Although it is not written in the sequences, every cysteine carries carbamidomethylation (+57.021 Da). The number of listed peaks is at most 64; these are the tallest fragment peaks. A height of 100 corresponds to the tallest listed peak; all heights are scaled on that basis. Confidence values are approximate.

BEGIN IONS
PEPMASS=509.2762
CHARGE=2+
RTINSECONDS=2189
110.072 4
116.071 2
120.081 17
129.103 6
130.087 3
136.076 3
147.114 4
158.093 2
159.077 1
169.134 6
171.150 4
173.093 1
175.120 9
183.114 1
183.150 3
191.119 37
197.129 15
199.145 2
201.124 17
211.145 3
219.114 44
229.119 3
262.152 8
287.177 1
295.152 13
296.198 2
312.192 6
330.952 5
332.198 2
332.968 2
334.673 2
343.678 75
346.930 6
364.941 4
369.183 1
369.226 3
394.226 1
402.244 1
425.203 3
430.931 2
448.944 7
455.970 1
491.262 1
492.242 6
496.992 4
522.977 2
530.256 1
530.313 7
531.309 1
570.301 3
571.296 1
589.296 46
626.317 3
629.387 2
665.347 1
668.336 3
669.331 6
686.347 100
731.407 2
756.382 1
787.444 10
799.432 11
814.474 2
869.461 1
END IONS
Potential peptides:
  AFLPPTESR (0.99)
PTMs: none; Elemental formula: C46H72N12O14; Calculated monoisotopic mass: 1016.5291 Da; Precursor mass error: +8.6 ppm; Share of listed intensity explained: 70%; Taxon: Homo sapiens
Assignments:
y1 175.120
y2 262.152
y4 492.242
y5 589.296
y5^2+ 295.152
y6 686.347
y6^2+ 343.678
y7 799.432
b2 219.114
b3 332.198
y1-NH3 158.093
y6-H2O 668.336
y6-H2O^2+ 334.673
a2 191.119
internal LP-CO 183.150
internal LP 211.145
internal PPTE 425.203
imm F 120.081

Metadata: Source species: Homo sapiens. Fragmentation method: HCD.